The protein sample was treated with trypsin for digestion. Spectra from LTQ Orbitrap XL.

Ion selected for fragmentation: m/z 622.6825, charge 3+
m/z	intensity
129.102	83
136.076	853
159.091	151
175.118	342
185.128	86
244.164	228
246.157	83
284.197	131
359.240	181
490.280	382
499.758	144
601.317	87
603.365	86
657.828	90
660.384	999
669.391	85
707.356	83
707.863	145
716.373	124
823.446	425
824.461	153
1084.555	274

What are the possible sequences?
IGIIGSGAIGGFYGLMLAR
Estimated confidence: 99%

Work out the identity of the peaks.
| m/z | ion |
|---|---|
| 136.076 | immonium Y |
| 175.118 | y1 |
| 185.128 | int AI |
| 246.157 | y2 |
| 284.197 | b3 |
| 359.240 | y3 |
| 490.280 | y4 |
| 603.365 | y5 |
| 660.384 | y6 |
| 669.391 | b8 |
| 823.446 | y7 |
| 1084.555 | y10 |

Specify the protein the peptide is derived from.
2-dehydropantoate 2-reductase (PP_2325, Q88KG5), residues 8 to 26.

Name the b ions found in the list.
b3 and b8.